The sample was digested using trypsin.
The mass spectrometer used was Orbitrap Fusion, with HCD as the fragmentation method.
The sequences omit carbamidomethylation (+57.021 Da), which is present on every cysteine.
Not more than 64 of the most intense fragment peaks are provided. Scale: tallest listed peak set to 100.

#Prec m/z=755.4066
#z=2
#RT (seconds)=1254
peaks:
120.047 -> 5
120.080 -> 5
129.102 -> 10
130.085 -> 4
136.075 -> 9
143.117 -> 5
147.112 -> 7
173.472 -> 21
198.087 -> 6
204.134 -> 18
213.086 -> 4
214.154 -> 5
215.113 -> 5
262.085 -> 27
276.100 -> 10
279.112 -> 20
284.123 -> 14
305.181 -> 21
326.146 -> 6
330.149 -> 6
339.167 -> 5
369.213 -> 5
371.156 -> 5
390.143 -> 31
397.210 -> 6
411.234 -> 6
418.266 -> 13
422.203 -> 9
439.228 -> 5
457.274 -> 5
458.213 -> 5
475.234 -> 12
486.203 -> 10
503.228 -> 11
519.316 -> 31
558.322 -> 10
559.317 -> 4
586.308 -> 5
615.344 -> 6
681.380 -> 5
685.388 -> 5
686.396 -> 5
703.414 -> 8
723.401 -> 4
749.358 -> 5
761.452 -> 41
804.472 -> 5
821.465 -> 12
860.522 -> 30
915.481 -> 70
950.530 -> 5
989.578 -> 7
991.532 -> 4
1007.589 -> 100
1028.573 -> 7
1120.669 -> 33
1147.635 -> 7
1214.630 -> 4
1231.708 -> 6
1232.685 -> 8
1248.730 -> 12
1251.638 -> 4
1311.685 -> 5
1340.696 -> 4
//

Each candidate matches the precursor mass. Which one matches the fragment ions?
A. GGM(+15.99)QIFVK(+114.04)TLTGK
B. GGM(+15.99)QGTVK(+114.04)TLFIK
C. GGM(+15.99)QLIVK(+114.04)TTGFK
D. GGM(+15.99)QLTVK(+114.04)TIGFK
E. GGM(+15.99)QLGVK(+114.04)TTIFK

Pick A, GGM(+15.99)QIFVK(+114.04)TLTGK. Matching the b and y ions to the spectrum gives 14 for A, 5 for B, 7 for C, 7 for D and 7 for E.

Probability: 99%
Peak assignments:
120.08  imm. F
129.10  y1-H2O
130.09  y1-NH3
147.11  y1
198.09  b3-CH4SO
204.13  y2
262.09  b3
276.10  internal M(+15.99)Q
305.18  y3
326.15  b4-CH4SO
390.14  b4
418.27  y4
439.23  b5-CH4SO
457.27  internal K(+114.04)TL
475.23  a5
486.20  b5-NH3
503.23  b5
519.32  y5
558.32  internal K(+114.04)TLT
749.36  b7
761.45  y6
860.52  y7
989.58  y8-H2O
1007.59  y8
1120.67  y9
1231.71  y10-NH3
1248.73  y10